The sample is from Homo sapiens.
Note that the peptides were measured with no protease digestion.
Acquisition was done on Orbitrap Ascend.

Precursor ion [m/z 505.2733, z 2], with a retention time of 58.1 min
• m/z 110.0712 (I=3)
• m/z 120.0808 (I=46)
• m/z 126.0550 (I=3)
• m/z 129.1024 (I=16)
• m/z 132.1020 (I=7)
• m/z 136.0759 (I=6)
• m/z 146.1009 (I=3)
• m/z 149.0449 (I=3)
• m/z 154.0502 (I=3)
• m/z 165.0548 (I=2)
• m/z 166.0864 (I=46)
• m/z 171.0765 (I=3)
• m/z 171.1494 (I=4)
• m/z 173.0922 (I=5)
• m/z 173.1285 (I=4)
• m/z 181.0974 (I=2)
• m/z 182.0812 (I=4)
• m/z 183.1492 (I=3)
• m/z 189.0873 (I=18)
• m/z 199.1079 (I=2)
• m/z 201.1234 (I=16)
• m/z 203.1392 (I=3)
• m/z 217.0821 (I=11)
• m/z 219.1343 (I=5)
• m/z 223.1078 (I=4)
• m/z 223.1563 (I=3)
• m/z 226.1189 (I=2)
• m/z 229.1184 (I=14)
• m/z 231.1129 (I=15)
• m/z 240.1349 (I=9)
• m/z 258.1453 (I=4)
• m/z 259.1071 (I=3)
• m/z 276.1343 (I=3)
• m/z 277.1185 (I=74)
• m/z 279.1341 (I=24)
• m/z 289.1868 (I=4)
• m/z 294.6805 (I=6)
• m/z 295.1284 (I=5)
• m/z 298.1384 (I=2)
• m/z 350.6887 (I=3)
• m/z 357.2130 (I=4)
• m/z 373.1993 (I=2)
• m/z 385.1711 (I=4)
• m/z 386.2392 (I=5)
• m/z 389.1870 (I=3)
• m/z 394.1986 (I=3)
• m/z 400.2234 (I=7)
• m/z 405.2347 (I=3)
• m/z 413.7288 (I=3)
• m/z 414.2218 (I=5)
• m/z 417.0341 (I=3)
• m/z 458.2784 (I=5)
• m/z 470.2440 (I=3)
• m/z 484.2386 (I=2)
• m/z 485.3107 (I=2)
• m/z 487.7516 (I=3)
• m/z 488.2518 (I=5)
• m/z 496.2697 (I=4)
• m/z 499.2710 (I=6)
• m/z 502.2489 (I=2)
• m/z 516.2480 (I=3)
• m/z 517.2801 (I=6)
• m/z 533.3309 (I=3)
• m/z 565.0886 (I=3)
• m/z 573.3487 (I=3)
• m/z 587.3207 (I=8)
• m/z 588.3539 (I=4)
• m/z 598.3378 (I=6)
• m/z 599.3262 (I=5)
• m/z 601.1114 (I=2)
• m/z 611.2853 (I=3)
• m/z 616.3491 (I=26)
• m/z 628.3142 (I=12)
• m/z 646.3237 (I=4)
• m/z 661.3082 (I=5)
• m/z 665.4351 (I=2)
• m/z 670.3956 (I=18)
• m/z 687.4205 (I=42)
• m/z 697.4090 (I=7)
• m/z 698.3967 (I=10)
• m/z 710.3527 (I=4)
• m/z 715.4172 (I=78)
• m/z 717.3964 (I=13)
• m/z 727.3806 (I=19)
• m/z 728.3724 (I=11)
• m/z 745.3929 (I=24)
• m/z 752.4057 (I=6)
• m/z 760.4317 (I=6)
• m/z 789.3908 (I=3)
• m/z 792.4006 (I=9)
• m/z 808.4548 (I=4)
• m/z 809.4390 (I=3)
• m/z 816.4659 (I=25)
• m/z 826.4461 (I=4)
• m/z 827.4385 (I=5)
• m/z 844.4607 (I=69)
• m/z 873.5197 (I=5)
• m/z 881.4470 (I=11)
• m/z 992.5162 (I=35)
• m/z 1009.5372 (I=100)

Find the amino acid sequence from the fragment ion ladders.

Given a precursor m/z of 505.2733 and a charge of 2+, the neutral mass equals 1008.532 Da.

We read the y series from the C-terminus, starting from water plus a proton (19.018):
y1 166.0864: +147.0686 = F
y2 295.1284: +129.0420 = E
y3 394.1986: +99.0702 = V
y? 752.4057: +358.2071 = a gap that this step does not resolve
y? 881.4470: +129.0413 = E
From the final y ion to the full peptide (MH+): 128.09 = K

We read the b series from the N-terminus, starting from a proton (1.007):
b2 258.1453: +257.1380 = maybe E + K, or R + T; order not shown
b3 386.2392: +128.0939 = K
b4 517.2801: +131.0409 = M
b5 616.3491: +99.0690 = V
b6 715.4172: +99.0681 = V
b7 844.4607: +129.0435 = E
Taking water and the last b ion from MH+ leaves 147.07 = F

Calculated mass 1008.531 Da; matched peptide KEKMVVEF.

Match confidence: 99%
Assigned peaks: 120.0808 (immonium F), 166.0864 (y1+), 201.1234 (VE-CO internal), 229.1184 (VE internal), 240.1349 (b2-H2O+), 258.1453 (b2+), 277.1185 (y2-H2O+), 295.1284 (y2+), 386.2392 (b3+), 389.1870 (EKM internal), 394.1986 (y3+), 413.7288 (b7-H2O++), 414.2218 (b7-NH3++), 458.2784 (KMVV internal), 488.2518 (EKMV internal), 496.2697 (precursor-H2O++), 499.2710 (b4-H2O+), 517.2801 (b4+), 588.3539 (a5+), 598.3378 (b5-H2O+), 599.3262 (b5-NH3+), 616.3491 (b5+), 687.4205 (a6+), 697.4090 (b6-H2O+), 698.3967 (b6-NH3+), 715.4172 (b6+), 752.4057 (y6+), 816.4659 (a7+), 826.4461 (b7-H2O+), 827.4385 (b7-NH3+), 844.4607 (b7+), 881.4470 (y7+), 1009.5372 (precursor+)